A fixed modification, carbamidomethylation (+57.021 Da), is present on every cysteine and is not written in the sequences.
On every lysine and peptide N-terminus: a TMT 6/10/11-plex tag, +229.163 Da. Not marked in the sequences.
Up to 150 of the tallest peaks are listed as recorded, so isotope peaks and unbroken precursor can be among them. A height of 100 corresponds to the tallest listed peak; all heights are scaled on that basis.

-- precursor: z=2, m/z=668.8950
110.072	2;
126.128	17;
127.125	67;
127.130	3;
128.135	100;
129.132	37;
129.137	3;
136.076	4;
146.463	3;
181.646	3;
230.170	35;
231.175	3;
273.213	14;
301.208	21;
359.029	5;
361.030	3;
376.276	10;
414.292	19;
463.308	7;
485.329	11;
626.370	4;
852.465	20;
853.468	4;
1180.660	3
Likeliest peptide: ALAPEYSK - 99%
Modifications: only the fixed ones
Chemical formula: C56[13C]8H103N11[15N]2O17
Theoretical neutral mass: 1335.7804 Da
Precursor error: -3.7 ppm
Bond coverage: 6 of 7
Source protein: Protein disulfide-isomerase (p4hb, A0A0R4IPV5)
Position in protein: 56-63
Species: Danio rerio
Observed mass: 1335.775 Da
Residues whose order the peaks leave open: P4-E5
Identified fragments: 128.14: tag reporter; 127.13: tag reporter; 129.13: tag reporter; 230.17: cleaved tag; 301.21: b1; 852.47: y5; 414.29: b2; 126.13: tag reporter; 273.21: a1; 485.33: b3; 376.28: y1; 463.31: y2; 626.37: y3; 136.08: immonium Y; 853.47: y5+i; 127.13: tag reporter; 129.14: tag reporter; 231.18: cleaved tag+i

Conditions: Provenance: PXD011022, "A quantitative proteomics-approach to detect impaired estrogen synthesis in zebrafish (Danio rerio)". In terms of species, the sample is from Danio rerio. Recorded for this sample: material: liver; time: 21 days exposure. Digestion: trypsin. Recorded on Q Exactive.